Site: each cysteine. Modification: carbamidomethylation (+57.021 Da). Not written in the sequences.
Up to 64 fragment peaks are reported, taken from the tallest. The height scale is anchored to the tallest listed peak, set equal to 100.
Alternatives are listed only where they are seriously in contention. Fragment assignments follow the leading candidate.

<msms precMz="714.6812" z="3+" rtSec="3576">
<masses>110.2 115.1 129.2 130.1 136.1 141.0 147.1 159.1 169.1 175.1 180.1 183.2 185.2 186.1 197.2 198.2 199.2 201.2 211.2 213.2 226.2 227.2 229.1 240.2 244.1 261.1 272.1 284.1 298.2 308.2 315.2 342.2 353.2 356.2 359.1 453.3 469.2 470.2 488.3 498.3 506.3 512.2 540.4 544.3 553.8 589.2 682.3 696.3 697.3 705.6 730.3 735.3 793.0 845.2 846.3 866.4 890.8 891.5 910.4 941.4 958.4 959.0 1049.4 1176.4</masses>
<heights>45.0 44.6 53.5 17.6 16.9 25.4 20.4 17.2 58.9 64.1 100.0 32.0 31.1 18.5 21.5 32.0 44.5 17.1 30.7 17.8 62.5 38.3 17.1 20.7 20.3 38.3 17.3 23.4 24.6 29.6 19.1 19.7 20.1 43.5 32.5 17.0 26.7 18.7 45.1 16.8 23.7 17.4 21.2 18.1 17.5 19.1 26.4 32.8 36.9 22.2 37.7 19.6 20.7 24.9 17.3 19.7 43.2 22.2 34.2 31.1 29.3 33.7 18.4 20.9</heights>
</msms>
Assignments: [(175.1, "y1"), (110.2, "immonium H"), (890.8, "y15++"), (261.1, "b2"), (730.3, "y6 or b7"), (941.4, "y16++"), (958.4, "y8"), (845.2, "y7"), (540.4, "b5-H2O"), (1176.4, "y9"), (793.0, "y13++"), (735.3, "y12++ or b13++"), (589.2, "y9++"), (544.3, "y4"), (846.3, "y7 M+1")]
Top candidate: LM(+15.99)TPVDGHVW(+31.99)LDGEQIQR
Estimated probability: 90%
Elemental formula: C92H144N26O31S | Calculated mass: 2141.0212 Da | Bonds covered: 8 of 17 | Precursor neutral mass: 2141.022 Da | Stretches of unproven order: L1-M2, P4-V5, D6-V9, D12-E14, Q15-Q17

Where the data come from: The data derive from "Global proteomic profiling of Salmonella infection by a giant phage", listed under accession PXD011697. This sample is of Salmonella phage SPN3US origin. Conditions of this sample: material: cells; medium: M9CA medium with glucose. Protein cleavage by trypsin. Mass spectrometer: Orbitrap Fusion Lumos. Fragment m/z values are accurate only to about 0.5.